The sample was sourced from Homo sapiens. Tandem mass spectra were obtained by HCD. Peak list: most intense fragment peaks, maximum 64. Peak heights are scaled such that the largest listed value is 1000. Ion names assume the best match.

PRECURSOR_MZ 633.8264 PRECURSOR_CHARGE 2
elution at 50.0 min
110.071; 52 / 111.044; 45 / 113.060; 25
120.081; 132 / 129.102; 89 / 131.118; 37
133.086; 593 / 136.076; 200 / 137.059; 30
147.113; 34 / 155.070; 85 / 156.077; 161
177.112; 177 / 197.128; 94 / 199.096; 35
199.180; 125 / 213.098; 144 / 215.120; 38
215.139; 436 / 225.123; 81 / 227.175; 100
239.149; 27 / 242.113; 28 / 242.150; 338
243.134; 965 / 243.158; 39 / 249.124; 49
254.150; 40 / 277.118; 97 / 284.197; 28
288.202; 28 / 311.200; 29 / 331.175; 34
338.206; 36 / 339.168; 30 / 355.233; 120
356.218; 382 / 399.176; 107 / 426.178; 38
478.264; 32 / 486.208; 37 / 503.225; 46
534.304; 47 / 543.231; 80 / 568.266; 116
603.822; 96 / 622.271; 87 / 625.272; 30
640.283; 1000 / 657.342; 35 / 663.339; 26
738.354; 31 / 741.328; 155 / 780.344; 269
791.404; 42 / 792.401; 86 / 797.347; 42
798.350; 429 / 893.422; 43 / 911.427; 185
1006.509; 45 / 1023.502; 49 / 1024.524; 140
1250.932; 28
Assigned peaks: y(6) = 640.283 | b(2) = 243.134 | a(2) = 215.139 | y(8) = 798.350 | b(3) = 356.218 | y(8)-H2O = 780.344 | y(9) = 911.427 | y(1) = 156.077 | y(7) = 741.328 | y(2) = 213.098 | y(10) = 1024.524 | int LL-CO = 199.180 | y(3) = 399.176 | int LL = 227.175 | y(6)-H2O = 622.271 | b(2)-H2O = 225.123 | y(5) = 543.231 | immonium H = 110.071 | y(10)-H2O = 1006.509 | y(9)-H2O = 893.422 | y(4) = 486.208 | b(3)-H2O = 338.206 | int LLG = 284.197 | int PGS = 242.113
Top candidate: LQ(deam)LLGTPGSWGH
How sure: firm, 99%
PTMs: deamidation on Q2
Theoretical neutral mass: 1265.6404 Da
Intensity explained: 62%
Cleavages seen: 10 of 11
Protein: Putative aspartate aminotransferase, cytoplasmic 2 (GOT1L1, Q8NHS2)
Taxon: Homo sapiens